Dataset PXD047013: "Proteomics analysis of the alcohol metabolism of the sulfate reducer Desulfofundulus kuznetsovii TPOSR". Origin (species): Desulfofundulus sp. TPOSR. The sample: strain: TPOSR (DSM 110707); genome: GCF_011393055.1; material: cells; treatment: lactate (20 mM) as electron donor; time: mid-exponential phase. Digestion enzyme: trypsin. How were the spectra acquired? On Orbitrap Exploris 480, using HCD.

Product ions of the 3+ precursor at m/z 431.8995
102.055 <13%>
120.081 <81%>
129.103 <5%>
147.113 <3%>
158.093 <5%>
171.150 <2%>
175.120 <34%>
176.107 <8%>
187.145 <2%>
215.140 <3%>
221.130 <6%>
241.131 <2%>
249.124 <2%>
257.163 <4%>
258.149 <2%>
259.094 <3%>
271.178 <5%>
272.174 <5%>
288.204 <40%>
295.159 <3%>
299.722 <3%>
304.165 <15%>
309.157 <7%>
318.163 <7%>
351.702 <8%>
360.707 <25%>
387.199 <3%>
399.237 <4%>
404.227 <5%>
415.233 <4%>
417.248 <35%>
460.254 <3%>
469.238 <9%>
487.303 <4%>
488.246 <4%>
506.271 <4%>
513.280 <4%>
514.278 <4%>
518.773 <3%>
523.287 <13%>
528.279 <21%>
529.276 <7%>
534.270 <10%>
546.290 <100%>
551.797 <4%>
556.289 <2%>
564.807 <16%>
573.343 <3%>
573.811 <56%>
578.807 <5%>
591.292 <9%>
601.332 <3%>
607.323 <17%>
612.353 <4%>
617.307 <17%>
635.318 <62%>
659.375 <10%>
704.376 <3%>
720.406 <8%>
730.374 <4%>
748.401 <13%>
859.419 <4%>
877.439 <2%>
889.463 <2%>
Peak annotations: no ion series assigned
Rank 1: not identified
Precursor neutral mass: 1292.677 Da